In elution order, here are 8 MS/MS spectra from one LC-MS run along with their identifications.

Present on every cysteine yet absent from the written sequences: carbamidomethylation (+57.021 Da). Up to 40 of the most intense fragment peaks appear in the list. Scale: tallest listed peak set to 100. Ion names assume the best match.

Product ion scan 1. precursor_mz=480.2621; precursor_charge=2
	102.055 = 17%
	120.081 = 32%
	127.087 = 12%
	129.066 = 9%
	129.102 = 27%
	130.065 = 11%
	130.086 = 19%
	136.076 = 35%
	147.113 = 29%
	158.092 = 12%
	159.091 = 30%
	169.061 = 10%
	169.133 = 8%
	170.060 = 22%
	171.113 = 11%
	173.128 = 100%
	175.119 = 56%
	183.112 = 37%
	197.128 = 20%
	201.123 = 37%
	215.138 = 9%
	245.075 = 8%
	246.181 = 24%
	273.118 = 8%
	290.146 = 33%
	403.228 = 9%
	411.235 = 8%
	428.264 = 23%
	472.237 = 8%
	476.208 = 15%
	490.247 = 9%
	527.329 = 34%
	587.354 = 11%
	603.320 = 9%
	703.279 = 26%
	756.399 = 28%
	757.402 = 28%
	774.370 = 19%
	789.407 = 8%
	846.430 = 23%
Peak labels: y1 +R (175.12) | y5 (587.35) | y7 +SD (789.41) | y8 +G (846.43) | b2 +LG (171.11) | y1-NH3 (158.09) | imm. E (102.06)
Sequence: LGSDELVAR [strong]
Neutral mass: 958.510 Da

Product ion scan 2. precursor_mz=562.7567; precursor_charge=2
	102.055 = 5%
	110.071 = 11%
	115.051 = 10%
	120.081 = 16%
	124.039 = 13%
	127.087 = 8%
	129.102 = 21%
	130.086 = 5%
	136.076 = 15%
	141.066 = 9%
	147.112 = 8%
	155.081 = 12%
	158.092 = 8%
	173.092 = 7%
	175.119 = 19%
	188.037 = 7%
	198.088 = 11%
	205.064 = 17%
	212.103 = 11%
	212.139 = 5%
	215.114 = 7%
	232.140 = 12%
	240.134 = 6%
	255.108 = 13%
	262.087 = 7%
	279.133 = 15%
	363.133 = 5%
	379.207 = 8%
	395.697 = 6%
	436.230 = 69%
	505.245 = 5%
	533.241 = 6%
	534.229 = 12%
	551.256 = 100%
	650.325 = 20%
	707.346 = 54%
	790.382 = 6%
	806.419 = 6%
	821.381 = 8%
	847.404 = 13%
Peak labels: y1 +R (175.12) | y2 +G (232.14) | y7 (821.38) | b2 +M[+15.9949]G (205.06) | y1-NH3 (158.09) | y2-NH3 (215.11) | b2-CH4SO (141.07) | b3-CH4SO (240.13) | imm. E (102.06)
Sequence: M[+15.9949]GVSEEMLGR [strong]
Neutral mass: 1123.499 Da

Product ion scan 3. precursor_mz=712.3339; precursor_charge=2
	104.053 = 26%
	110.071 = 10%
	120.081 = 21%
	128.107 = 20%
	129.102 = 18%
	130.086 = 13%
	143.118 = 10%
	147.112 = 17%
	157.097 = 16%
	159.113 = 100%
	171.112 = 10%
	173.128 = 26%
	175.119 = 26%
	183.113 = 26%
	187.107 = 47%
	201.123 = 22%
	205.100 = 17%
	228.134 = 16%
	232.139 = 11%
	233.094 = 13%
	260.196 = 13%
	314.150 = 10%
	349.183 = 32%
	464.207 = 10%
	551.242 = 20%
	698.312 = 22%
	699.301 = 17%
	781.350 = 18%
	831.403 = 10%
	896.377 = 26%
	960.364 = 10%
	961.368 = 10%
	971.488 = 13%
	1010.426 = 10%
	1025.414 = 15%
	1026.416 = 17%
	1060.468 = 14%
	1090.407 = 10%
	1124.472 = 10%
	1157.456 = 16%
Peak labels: y1 +K (147.11) | y2 +I (260.20) | y8 (1010.43) | y9 +N (1124.47) | b2 +SV (187.11) | y1-H2O (129.10) | y1-NH3 (130.09) | y7-CH4SO (831.40) | a2 (159.11) | imm. M (104.05)
Sequence: SVLNDTM[+15.9949]EEEIK [strong]
Neutral mass: 1422.653 Da
Probable co-eluting peptide: VTMEDM[+15.9949]FSDSSR, charge 2, m/z 710.79; its peaks: y1 (175.12) | b2 (201.12) | y3 (349.18) | y4 (464.21) | y5 (551.24) | y6 (698.31) | y8 (960.36)

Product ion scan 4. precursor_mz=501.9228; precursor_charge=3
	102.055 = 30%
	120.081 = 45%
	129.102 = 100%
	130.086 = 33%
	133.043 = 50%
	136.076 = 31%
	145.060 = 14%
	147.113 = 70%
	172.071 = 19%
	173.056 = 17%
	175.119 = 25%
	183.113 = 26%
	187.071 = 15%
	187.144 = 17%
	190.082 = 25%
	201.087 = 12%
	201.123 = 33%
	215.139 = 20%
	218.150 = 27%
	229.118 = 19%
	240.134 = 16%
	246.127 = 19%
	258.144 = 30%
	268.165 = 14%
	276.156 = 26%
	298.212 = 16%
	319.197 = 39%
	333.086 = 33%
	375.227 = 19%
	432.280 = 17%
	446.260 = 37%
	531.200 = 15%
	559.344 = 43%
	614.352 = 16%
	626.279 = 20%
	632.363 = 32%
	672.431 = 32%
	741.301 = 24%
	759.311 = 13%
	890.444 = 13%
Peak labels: y1 +K (147.11) | y2 +A (218.15) | y3 +T (319.20) | y4 +L (432.28) | y6 +EA (632.36) | b2 +EV (229.12) | b7 (759.31) | y1-H2O (129.10) | y1-NH3 (130.09) | y6-H2O (614.35) | b6-H2O (626.28) | b7-H2O (741.30) | a1 (102.06) | a2 (201.12)
Sequence: EVKDGDDLEALTAK [very strong]
Neutral mass: 1502.747 Da
Probable co-eluting peptide: DGCILAVEK, charge 2, m/z 502.76; its peaks: b2 (173.06) | y2 (276.16) | b3 (333.09) | y3 (375.23) | y4 (446.26) | y5 (559.34) | y6 (672.43)

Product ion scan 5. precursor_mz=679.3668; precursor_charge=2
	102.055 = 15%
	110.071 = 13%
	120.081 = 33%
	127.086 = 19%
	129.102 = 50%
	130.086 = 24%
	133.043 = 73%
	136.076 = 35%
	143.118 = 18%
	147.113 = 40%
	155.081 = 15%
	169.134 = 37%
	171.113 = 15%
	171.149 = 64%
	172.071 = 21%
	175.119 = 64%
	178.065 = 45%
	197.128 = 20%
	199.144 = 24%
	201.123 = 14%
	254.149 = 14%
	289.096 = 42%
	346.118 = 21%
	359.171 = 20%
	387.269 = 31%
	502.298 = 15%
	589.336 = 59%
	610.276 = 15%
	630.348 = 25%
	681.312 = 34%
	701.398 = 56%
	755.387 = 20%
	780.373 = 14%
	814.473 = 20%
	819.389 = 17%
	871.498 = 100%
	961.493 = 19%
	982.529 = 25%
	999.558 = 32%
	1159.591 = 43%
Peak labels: y1 +R (175.12) | y3 +IV (387.27) | y4 +D (502.30) | y5 +Q (630.35) | y6 +A (701.40) | y7 +L (814.47) | y8 +G (871.50) | y9 +Q (999.56) | y10 +C (1159.59) | b2 +VV (199.14) | b3 +C (359.17) | y9-NH3 (982.53) | a2 (171.15) | int. GL-CO (143.12) | int. GL (171.11) | int. CQ (289.10) | int. CQG (346.12) | imm. C(cam) (133.04)
Sequence: VVCQGLAQDIVR [very strong]
Neutral mass: 1356.719 Da

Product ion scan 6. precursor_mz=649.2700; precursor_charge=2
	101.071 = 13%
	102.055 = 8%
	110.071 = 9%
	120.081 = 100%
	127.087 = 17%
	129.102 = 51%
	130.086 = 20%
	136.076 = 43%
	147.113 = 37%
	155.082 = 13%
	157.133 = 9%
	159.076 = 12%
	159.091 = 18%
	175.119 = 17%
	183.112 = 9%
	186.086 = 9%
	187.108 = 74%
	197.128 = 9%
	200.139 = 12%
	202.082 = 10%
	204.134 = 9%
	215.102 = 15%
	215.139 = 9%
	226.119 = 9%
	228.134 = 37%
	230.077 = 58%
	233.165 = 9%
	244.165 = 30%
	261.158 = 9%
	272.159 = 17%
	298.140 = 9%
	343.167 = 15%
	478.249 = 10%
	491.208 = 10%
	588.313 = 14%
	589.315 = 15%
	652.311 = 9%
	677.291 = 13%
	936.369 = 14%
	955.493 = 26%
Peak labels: y1 +K (147.11) | y4 +NDD (491.21) | y5 +W (677.29) | y8 +SGD (936.37) | b2 +DV (215.10) | y1-H2O (129.10) | y1-NH3 (130.09) | a2 (187.11) | imm. F (120.08) | imm. W (159.09)
Sequence: DVFSGDWNDDK [very strong]
Neutral mass: 1296.525 Da

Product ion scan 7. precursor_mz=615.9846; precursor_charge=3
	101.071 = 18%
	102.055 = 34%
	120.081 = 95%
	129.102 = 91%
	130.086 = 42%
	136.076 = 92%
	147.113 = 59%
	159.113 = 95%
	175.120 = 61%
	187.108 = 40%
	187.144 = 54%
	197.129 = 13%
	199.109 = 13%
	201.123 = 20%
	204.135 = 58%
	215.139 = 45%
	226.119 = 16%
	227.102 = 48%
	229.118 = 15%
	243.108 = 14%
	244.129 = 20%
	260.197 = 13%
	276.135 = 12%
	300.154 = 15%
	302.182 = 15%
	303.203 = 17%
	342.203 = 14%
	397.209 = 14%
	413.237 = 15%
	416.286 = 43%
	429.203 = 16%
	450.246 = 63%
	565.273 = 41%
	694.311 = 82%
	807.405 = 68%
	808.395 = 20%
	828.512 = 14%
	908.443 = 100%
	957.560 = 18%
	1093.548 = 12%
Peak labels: y1 +R (175.12) | y3 +FQ (450.25) | y4 +D (565.27) | y5 +E (694.31) | y6 +L (807.41) | y7 +T (908.44) | b2 +SV (187.11) | b4 +QN (429.20) | b8-NH3 (808.40) | a2 (159.11) | int. IT-CO (187.14) | int. IT-H2O (197.13) | int. PE-CO (199.11) | int. EV-CO (201.12) | int. IT (215.14) | int. PE (227.10) | int. EV (229.12) | int. QN (243.11) | int. FQ (276.14) | int. EVA (300.15) | int. PEVA (397.21) | int. EVAI (413.24) | imm. Q (101.07) | imm. E (102.06) | imm. F (120.08)
Sequence: SVQNPEVAITLEDFQR [very strong]
Neutral mass: 1844.932 Da

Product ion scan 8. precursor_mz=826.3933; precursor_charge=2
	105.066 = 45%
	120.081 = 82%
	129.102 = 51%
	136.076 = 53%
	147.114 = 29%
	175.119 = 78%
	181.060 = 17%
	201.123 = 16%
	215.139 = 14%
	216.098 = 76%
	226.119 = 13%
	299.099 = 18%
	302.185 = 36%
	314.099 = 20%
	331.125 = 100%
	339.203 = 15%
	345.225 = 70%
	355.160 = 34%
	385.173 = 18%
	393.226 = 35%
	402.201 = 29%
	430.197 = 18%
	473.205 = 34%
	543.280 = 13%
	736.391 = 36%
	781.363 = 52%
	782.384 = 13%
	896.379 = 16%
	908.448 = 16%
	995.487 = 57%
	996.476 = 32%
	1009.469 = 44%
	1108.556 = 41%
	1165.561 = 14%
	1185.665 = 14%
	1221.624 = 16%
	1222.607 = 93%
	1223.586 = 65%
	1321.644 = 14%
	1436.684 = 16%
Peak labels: y1 +R (175.12) | y3 +AF (393.23) | y6 +LCD (781.36) | y7 +D (896.38) | y8 +L (1009.47) | y9 +V (1108.56) | y10 +G (1165.56) | y11 +G (1222.61) | y12 +V (1321.64) | y13 +D (1436.68) | b2 +SQ (216.10) | b3 +D (331.13) | b4 +V (430.20) | b3-NH3 (314.10) | a4 (402.20) | imm. F (120.08)
Sequence: SQDVGGVLDLCDAFR [very strong]
Neutral mass: 1650.772 Da

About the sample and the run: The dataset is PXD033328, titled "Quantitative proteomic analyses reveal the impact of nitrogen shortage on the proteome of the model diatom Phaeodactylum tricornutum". Taxonomy: Phaeodactylum tricornutum. Recorded for this sample: strain: Pt1 CCMP2561; material: cells; time: 7 days. The enzyme used for digestion was trypsin. MS/MS on Q Exactive HF, fragmentation by HCD.